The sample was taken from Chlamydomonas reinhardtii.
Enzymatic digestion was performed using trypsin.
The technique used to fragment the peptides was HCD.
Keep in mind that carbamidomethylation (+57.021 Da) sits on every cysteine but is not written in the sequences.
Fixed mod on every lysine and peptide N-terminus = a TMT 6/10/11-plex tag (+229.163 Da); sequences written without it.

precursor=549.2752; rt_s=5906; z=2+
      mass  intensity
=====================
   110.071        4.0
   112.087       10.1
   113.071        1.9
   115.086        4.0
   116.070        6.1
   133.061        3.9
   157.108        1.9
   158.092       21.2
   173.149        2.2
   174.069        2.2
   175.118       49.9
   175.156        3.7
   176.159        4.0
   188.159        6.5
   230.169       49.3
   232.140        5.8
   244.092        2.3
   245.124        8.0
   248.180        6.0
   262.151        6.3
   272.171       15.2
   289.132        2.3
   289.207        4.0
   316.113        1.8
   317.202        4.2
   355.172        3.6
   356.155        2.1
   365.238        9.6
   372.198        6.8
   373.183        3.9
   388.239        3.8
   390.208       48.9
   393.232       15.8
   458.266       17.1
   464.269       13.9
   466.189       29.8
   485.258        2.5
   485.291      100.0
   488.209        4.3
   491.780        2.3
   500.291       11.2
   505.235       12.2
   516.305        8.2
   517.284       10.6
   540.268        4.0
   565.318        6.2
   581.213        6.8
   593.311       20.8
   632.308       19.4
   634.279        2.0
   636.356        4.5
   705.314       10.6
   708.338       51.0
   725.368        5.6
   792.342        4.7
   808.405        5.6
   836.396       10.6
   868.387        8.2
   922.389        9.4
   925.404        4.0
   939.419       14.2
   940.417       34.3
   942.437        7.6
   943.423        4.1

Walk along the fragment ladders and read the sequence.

A neutral mass of 1096.536 Da follows from the precursor at m/z 549.2752 with charge 2+.

The y ladder begins at 19.018 (water plus a proton) and is read from the C-terminus:
y1 175.118: +156.100 = R
y2 262.151: +87.033 = S
y3 390.208: +128.057 = Q
y4 505.235: +115.027 = D
y5 634.279: +129.044 = E
y6 705.314: +71.035 = A
From the last y ion to the intact peptide (MH+): 392.23 = Y with the terminal +229.16

b series, read from the N-terminus, starting from a proton (1.007):
b1 393.232: +392.225 = Y with the terminal +229.16
b2 464.269: +71.037 = A
b3 593.311: +129.042 = E
b4 708.338: +115.027 = D
b5 836.396: +128.058 = Q
Last b ion to MH+ minus water: 243.14 = possibly R + S (order not shown)

The peptide YAEDQSR is the match, with a theoretical mass of 1096.535 Da.

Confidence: almost certain
Peak labels: imm R-NH3 = 112.087 | y1-H2O = 157.108 | y1-NH3 = 158.092 | y1 = 175.118 | cleaved tag = 230.169 | y2-NH3 = 245.124 | y2 = 262.151 | int AED = 316.113 | a1 = 365.238 | y3-H2O = 372.198 | y3-NH3 = 373.183 | y3 = 390.208 | b1 = 393.232 | b2 = 464.269 | y4-NH3 = 488.209 | y4 = 505.235 | p-H2O 2+ = 540.268 | a3 = 565.318 | b3 = 593.311 | y5 = 634.279 | y6 = 705.314 | b4 = 708.338 | a5 = 808.405 | b5 = 836.396